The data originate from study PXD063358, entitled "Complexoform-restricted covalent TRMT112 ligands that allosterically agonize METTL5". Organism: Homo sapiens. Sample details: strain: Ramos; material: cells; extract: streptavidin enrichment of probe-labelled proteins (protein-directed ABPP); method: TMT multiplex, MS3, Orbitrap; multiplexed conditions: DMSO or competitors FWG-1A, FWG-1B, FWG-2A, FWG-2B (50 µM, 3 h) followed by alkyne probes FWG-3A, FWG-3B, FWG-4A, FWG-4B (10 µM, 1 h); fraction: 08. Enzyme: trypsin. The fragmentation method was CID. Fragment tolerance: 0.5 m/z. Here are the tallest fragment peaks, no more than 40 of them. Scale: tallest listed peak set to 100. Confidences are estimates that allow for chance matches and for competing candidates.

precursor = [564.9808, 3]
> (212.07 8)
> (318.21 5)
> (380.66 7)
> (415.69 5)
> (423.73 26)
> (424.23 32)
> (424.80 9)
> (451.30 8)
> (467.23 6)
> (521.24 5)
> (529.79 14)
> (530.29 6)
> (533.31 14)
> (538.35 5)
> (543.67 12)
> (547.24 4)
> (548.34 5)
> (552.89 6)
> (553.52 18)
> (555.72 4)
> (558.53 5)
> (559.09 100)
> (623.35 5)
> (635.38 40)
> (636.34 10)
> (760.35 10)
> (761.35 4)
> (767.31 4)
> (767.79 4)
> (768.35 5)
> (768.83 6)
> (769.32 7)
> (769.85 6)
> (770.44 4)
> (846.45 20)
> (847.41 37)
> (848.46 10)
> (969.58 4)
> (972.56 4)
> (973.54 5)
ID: [+304.2071]-GFNHSPNPSK[+304.2071]
Probability: 0.99
Alternatives: nothing close
Mods: a TMTpro tag on the N-terminus and a TMTpro tag on K10
Calculated mass: 1691.9240 Da
Error: -2.1 ppm
Share of listed intensity explained: 63%
Cleavages seen: 6 of 9
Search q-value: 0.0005
Source protein: Zinc finger protein 195 (ZNF195, O14628)
Residues: 390-399
Order taken from the database: G1-N3, P6-N7
Fragment ions: 559.09 is p-H2O³⁺, 635.38 is y3, 847.41 is b5, 423.73 is y5²⁺, 846.45 is y5, 529.79 is b7²⁺, 760.35 is b4, 636.34 is y3 iso1, 848.46 is b5 iso1, 451.30 is y1, 380.66 is b4²⁺, 467.23 is y6²⁺, 623.35 is b3, 538.35 is y2, 318.21 is y3²⁺, 761.35 is b4 iso1